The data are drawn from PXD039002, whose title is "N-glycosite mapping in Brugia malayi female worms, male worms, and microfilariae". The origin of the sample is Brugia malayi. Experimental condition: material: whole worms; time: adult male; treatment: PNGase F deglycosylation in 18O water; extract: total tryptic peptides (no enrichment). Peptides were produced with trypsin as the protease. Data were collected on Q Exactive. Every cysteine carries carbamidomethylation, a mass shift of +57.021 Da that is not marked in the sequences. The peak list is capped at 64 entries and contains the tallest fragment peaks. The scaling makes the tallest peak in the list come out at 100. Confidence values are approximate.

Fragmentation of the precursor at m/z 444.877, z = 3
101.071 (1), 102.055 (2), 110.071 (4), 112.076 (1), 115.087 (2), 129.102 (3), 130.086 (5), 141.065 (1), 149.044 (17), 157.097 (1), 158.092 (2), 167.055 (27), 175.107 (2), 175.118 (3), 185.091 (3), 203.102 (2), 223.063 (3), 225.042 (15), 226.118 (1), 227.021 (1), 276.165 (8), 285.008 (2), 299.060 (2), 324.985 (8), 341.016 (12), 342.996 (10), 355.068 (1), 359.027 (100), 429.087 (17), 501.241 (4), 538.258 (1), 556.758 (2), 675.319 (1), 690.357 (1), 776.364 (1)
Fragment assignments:
m/z 175.118: y1
m/z 276.165: y2
m/z 538.258: y4
m/z 675.319: y5
m/z 776.364: y6
m/z 501.241: y8++
m/z 203.102: b2
m/z 158.092: y1-NH3
m/z 556.758: y9-H2O++
m/z 185.091: b2-H2O
m/z 175.107: a2
m/z 101.071: immonium Q
m/z 102.055: immonium E
m/z 110.071: immonium H
Proposed peptide: TTEPQTHFDTR 90%
Modifications: none; Calculated mass: 1331.6106 Da; Explained intensity: 14%; Bond coverage: 7 of 10; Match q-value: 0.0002; Organism: Brugia malayi; Order taken from the database: P4-Q5, F8-D9